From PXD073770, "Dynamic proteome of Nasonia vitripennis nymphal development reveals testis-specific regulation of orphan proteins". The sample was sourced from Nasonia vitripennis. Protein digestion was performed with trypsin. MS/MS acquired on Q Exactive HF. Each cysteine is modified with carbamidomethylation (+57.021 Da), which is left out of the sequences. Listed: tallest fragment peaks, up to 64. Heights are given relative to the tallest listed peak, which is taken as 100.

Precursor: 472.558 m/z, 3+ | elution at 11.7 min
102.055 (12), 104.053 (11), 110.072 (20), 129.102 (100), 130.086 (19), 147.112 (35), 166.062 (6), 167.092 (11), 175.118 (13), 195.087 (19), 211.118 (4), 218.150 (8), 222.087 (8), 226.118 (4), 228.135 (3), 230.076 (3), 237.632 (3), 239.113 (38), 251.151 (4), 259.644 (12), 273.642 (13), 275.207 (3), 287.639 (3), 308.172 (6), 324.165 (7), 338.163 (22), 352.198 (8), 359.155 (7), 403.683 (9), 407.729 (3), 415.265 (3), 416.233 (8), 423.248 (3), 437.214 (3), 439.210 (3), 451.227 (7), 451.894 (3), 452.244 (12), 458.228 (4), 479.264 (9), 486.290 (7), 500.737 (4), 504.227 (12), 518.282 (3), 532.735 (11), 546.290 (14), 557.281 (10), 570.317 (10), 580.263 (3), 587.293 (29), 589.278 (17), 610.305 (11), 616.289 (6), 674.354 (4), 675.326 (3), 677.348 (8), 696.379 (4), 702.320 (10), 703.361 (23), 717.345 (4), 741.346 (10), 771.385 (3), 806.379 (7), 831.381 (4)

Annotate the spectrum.
147.11 → y1
275.21 → y2
479.26 → y4
610.31 → y5
741.35 → y6
504.23 → y8(2+)
532.74 → y9(2+)
589.28 → y10(2+)
239.11 → b2
352.20 → b3
273.64 → b5(2+)
675.33 → b6
338.16 → b6(2+)
403.68 → b7(2+)
129.10 → y1-18
130.09 → y1-17
415.27 → y4-64
677.35 → y6-64
500.74 → y9-64(2+)
557.28 → y10-64(2+)
211.12 → a2
451.23 → p-64(3+)
308.17 → int(HLG)
437.21 → int(LGHE)
102.06 → imm(E)
104.05 → imm(M)
110.07 → imm(H)

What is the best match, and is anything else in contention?
THLGHEMMGM(+15.99)KK [high]; or THLGHEMM(+15.99)GMKK [very low]
The peaks do not settle the modification site.

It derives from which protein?
Uncharacterized protein (A0A7M7TCF4), residues 197 to 208.